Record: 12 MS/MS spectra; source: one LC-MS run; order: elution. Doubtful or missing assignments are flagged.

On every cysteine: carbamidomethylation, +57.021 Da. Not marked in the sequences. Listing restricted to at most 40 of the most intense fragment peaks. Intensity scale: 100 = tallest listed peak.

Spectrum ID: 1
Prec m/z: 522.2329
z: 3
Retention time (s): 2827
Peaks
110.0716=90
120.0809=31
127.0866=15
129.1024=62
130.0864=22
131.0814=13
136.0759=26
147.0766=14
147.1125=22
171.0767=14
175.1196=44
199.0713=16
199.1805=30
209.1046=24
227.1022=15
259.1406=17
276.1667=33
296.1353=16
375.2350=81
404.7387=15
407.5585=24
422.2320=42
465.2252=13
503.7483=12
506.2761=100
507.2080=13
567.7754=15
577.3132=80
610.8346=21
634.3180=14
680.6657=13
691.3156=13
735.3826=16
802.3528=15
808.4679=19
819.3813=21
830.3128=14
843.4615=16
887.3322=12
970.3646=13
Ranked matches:
1) SAHTCTGDGTAMVTR - almost certain
Chemical formula: C60H101N21O24S2
Calculated mass: 1563.6770 Da
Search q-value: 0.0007
Protein: succinate dehydrogenase (NEMVEDRAFT_v1g113343, A7SCJ3)
Protein positions: 242-256
Protein's organism: Nematostella vectensis
Termini: one end was not made by the enzyme
Assigned peaks:
- 175.1196: y1
- 276.1667: y2
- 375.2350: y3
- 506.2761: y4
- 577.3132: y5
- 735.3826: y7
- 296.1353: b3
- 830.3128: b8
- 887.3322: b9
- 259.1406: y2-NH3
- 970.3646: b10-H2O
- 131.0814: a2
- 209.1046: AH internal
- 110.0716: H immonium

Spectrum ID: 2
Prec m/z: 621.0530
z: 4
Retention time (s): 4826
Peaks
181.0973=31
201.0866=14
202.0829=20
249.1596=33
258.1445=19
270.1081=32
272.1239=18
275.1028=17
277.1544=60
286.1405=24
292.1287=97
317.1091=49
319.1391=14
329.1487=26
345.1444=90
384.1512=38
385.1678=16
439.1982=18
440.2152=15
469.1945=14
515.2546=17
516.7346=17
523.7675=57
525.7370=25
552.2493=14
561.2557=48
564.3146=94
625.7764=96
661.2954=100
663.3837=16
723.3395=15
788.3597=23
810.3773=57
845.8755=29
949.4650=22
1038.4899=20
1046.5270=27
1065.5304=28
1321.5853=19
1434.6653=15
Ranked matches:
1) SVEMHHESLAEALPGDNVGFNVK at M+1 - highly likely
Chemical formula: C107H166N30O36S
Calculated mass: 2479.1802 Da
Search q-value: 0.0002
Assigned peaks:
- 564.3146: y5
- 663.3837: y6
- 949.4650: y9
- 1046.5270: y10
- 523.7675: y10++
- 469.1945: b8++
- 525.7370: b9++
- 561.2557: b10++
- 625.7764: b11++
- 1321.5853: b12
- 661.2954: b12++
- 1434.6653: b13
- 515.2546: y10-NH3++
- 516.7346: b9-H2O++
- 552.2493: b10-H2O++
- 201.0866: AE internal
- 270.1081: PGD internal
- 272.1239: AEA internal
- 319.1391: GFN internal
- 384.1512: PGDN internal

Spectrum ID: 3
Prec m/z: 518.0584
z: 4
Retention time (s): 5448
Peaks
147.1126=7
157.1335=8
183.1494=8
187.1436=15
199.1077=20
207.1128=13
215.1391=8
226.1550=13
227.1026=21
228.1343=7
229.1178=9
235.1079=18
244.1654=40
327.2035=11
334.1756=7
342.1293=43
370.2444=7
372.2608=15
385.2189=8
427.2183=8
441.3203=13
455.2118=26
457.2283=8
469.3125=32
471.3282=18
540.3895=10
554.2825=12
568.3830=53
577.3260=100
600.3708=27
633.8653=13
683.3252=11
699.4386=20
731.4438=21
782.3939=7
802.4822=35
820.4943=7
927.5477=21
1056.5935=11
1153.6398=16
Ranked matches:
1) KIGAVVYALPEDLVEVKPK at M+1 - almost certain
Chemical formula: C97H162N22O27
Calculated mass: 2067.1980 Da
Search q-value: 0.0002
Assigned peaks:
- 147.1126: y1
- 244.1654: y2
- 372.2608: y3
- 471.3282: y4
- 600.3708: y5
- 699.4386: y6
- 927.5477: y8
- 1056.5935: y9
- 1153.6398: y10
- 577.3260: y10++
- 385.2189: y10+++
- 633.8653: y11++
- 370.2444: b4
- 469.3125: b5
- 568.3830: b6
- 731.4438: b7
- 802.4822: b8
- 226.1550: b5-H2O++
- 441.3203: a5
- 540.3895: a6
- 199.1077: PE-CO internal
- 207.1128: YA-CO internal
- 227.1026: PE internal
- 228.1343: GAV internal
- 229.1178: DL internal
- 235.1079: YA internal
- 327.2035: GAVV internal
- 334.1756: VYA internal
- 342.1293: PED internal
- 455.2118: LPED internal
- 457.2283: EDLV internal
- 554.2825: PEDLV internal
- 683.3252: PEDLVE internal

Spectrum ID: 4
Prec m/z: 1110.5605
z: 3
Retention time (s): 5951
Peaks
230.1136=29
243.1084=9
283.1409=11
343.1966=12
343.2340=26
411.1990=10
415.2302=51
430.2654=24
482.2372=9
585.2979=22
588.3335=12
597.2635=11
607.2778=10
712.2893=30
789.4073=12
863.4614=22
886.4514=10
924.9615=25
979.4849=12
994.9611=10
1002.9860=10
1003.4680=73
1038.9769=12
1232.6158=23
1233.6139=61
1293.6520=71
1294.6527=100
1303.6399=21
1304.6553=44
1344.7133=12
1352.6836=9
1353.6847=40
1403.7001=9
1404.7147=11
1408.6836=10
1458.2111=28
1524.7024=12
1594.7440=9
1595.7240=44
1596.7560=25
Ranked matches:
1) TQLYDENIKDFLPSSPGIGMHVEVKDPNGK at M+1 - about even
Assigned peaks:
- 415.2302: y4
- 886.4514: y8
- 230.1136: b2
- 343.1966: b3
- 789.4073: b13++
- 924.9615: b16++
- 1403.7001: y26-NH3++

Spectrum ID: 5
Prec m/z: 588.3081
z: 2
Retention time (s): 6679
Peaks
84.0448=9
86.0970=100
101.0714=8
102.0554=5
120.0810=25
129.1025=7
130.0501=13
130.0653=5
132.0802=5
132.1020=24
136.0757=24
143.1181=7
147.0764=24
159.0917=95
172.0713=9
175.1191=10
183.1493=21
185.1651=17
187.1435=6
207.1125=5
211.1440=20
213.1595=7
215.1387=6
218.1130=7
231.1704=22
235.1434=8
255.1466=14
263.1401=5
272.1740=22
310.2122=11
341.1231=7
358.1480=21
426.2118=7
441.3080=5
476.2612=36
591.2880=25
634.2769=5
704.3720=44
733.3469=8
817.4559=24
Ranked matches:
1) GNWLLDGFPR at M+1 - almost certain
Chemical formula: C55H79N15O14
Calculated mass: 1173.5931 Da
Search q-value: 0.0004
Protein: GTP:AMP phosphotransferase, mitochondrial (NEMVEDRAFT_v1g184404, A7S170)
Protein positions: 72-81
Protein's organism: Nematostella vectensis
Assigned peaks:
- 175.1191: y1
- 272.1740: y2
- 476.2612: y4
- 591.2880: y5
- 704.3720: y6
- 817.4559: y7
- 172.0713: b2
- 358.1480: b3
- 255.1466: y2-NH3
- 341.1231: b3-NH3
- 86.0970: L/I immonium
- 120.0810: F immonium
- 159.0917: W immonium

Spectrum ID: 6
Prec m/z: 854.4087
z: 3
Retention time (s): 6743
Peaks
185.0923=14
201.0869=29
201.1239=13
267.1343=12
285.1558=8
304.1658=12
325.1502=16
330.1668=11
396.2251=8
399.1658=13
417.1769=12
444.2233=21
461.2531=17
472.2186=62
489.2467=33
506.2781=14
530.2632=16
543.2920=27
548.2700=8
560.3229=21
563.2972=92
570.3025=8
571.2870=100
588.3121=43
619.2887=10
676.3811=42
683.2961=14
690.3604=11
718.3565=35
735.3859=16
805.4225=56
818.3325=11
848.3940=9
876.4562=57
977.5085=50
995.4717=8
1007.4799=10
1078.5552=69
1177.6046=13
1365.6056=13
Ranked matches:
1) EAFSLFDKDGDGTVTTAELGTVMR at M+1 - highly likely
Chemical formula: C110H174N28O40S
Calculated mass: 2559.2163 Da
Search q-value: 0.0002
Protein: EF-hand domain-containing protein (NEMVEDRAFT_v1g216465, A7SRU7)
Protein positions: 15-38
Protein's organism: Nematostella vectensis
Assigned peaks:
- 506.2781: y4
- 563.2972: y5
- 676.3811: y6
- 805.4225: y7
- 876.4562: y8
- 977.5085: y9
- 1078.5552: y10
- 201.0869: b2
- 548.2700: b5
- 489.2467: y4-NH3
- 417.1769: b4-H2O
- 530.2632: b5-H2O
- 1365.6056: b13-H2O
- 683.2961: b13-H2O++
- 201.1239: SL internal

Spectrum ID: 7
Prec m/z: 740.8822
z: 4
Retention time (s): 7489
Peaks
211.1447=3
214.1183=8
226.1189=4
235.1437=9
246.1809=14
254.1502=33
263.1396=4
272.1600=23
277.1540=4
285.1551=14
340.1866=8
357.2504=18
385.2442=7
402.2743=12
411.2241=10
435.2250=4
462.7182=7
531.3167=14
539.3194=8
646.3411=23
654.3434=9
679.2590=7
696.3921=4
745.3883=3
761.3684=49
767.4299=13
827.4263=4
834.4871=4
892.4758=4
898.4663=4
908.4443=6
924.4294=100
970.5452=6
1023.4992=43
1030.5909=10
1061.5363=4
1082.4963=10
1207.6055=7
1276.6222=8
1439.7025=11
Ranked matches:
1) LSAIYGGTYMLDKPIEAIVYDDEGVVK at M+1 - highly likely
Chemical formula: C135H211N29O43S
Calculated mass: 2958.4936 Da
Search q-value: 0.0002
Protein: Rab GDP dissociation inhibitor (NEMVEDRAFT_v1g163393, A7RW44)
Protein positions: 244-270
Protein's organism: Nematostella vectensis
Assigned peaks:
- 246.1809: y2
- 402.2743: y4
- 531.3167: y5
- 646.3411: y6
- 761.3684: y7
- 924.4294: y8
- 462.7182: y8++
- 1023.4992: y9
- 272.1600: b3
- 385.2442: b4
- 254.1502: b3-H2O
- 745.3883: b8-H2O
- 908.4443: b9-H2O
- 357.2504: a4
- 211.1447: PI internal
- 235.1437: VY-CO internal
- 263.1396: VY internal
- 277.1540: IY internal
- 340.1866: PIE internal
- 411.2241: PIEA internal
- 435.2250: SAIY internal

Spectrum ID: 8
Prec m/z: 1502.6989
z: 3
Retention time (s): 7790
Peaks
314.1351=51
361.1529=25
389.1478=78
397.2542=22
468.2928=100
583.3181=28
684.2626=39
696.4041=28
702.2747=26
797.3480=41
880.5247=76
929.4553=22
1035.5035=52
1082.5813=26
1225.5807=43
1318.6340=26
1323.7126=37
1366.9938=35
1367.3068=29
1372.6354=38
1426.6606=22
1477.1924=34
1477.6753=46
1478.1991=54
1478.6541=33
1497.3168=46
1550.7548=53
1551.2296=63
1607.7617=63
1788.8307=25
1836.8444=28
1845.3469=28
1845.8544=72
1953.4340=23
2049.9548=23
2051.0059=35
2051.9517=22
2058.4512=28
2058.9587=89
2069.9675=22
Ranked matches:
1) MEPLDTQNN(+0.98)TFLFTSESVGEGHPDKMCDQISDAILDAHLK at M+1 - about even
2) MEPLDTQNNTFLFTSESVGEGHPDKMCDQISDAILDAHLK at M+2 - less likely
Deamidation and a 13C precursor both add about 1 Da.
Protein: S-adenosylmethionine synthase (NEMVEDRAFT_v1g237177, A7SEP5)
Protein positions: 21-60
Protein's organism: Nematostella vectensis
Assigned peaks for the leading candidate:
- 397.2542: y3
- 468.2928: y4
- 583.3181: y5
- 696.4041: y6
- 880.5247: y8
- 1082.5813: y10
- 1323.7126: y12
- 929.4553: y16++
- 1035.5035: y18++
- 1225.5807: y22++
- 1318.6340: y24++
- 1426.6606: y26++
- 1477.1924: y27++
- 1788.8307: y32++
- 1845.8544: y33++
- 1836.8444: y33-H2O++
- 797.3480: b7-H2O

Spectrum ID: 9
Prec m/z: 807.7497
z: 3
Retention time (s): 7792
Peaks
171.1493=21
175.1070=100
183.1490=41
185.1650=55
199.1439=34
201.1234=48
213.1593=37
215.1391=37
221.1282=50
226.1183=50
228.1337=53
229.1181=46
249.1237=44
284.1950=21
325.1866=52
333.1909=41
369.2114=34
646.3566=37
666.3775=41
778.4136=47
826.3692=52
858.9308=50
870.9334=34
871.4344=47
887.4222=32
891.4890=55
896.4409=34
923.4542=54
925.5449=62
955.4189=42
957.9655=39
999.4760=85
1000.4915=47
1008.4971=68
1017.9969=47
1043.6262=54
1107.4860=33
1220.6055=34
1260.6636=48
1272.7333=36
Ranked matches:
1) GPAPLNLEVPEHSFLDESTLVVG at M+1 - about even
Assigned peaks:
- 175.1070: y2
- 226.1183: b3
- 891.4890: b9
- 858.9308: b16++
- 923.4542: b17++
- 646.3566: b7-NH3
- 957.9655: b18-H2O++
- 325.1866: PLN internal
- 666.3775: PLNLEV internal

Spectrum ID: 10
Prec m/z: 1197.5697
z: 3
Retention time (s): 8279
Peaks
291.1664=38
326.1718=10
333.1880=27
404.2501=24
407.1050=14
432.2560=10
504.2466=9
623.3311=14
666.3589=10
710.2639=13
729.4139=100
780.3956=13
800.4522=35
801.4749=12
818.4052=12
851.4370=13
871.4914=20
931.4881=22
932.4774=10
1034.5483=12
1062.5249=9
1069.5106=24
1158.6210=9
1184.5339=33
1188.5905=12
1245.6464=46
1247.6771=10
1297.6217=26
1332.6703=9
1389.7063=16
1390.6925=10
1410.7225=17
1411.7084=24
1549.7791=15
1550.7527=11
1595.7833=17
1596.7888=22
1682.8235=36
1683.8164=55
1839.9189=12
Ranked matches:
1) IADFGLSNIMTDGEFLQTSCGSPNYAAPEVISGK at M+1 - highly likely
Chemical formula: C156H241N39O54S2
Calculated mass: 3588.6753 Da
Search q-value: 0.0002
Protein: non-specific serine/threonine protein kinase (NEMVEDRAFT_v1g171208, A7SJE6)
Protein positions: 159-192
Protein's organism: Nematostella vectensis
Assigned peaks:
- 291.1664: y3
- 404.2501: y4
- 729.4139: y7
- 800.4522: y8
- 871.4914: y9
- 1034.5483: y10
- 1245.6464: y12
- 623.3311: y12++
- 1332.6703: y13
- 1389.7063: y14
- 504.2466: b5
- 818.4052: b8
- 931.4881: b9
- 1062.5249: b10
- 326.1718: PEV internal

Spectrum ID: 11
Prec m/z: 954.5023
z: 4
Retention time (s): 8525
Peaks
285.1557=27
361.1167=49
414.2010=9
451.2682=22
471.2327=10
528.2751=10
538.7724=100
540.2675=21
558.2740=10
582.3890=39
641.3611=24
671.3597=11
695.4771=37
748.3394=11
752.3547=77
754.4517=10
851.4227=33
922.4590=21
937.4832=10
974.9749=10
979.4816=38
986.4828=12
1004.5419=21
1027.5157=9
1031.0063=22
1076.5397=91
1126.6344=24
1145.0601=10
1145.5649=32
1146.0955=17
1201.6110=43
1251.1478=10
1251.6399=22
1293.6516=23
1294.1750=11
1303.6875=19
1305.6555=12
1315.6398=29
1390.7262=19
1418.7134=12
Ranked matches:
1) ELDSLLADEQLSSCPVLILGNKIDIPGAVGEDYIR at M+2 - highly likely
Chemical formula: C167H274N42O57S
Calculated mass: 3811.9554 Da
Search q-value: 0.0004
Protein: small monomeric GTPase (NEMVEDRAFT_v1g234402, A7RS05)
Protein positions: 109-143
Protein's organism: Nematostella vectensis
Assigned peaks:
- 451.2682: y3
- 752.3547: y6
- 851.4227: y7
- 922.4590: y8
- 979.4816: y9
- 1076.5397: y10
- 538.7724: y10++
- 1126.6344: y21++
- 558.2740: b5
- 671.3597: b6
- 540.2675: b5-H2O
- 1303.6875: b24-H2O++
- 285.1557: LGN internal

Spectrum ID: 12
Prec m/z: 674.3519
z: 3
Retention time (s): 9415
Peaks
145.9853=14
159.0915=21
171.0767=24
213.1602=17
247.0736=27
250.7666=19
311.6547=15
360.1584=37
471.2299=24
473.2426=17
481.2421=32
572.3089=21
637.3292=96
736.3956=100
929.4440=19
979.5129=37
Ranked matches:
1) N(+0.98)MIIVPEMIGSVVGVYNGK - almost certain
Chemical formula: C90H149N21O27S2
Calculated mass: 2020.0373 Da
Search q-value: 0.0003
Protein: 40S ribosomal protein S15 (NEMVEDRAFT_v1g181408, A7RS93)
Protein positions: 86-104
Protein's organism: Nematostella vectensis
Assigned peaks:
- 481.2421: y4
- 637.3292: y6
- 736.3956: y7
- 979.5129: y10
- 247.0736: b2
- 360.1584: b3
- 473.2426: b4
- 572.3089: b5
- 929.4440: b8
- 213.1602: IV internal

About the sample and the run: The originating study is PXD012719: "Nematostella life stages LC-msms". This one is from Nematostella vectensis. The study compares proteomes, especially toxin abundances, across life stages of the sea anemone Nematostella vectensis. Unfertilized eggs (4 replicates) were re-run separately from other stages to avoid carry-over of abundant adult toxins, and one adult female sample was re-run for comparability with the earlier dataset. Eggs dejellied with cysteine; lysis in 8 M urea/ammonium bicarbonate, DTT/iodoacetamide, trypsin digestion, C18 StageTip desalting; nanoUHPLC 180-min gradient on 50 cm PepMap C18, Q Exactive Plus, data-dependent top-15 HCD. Proteins were proteolysed with trypsin. The spectra were recorded with HCD fragmentation.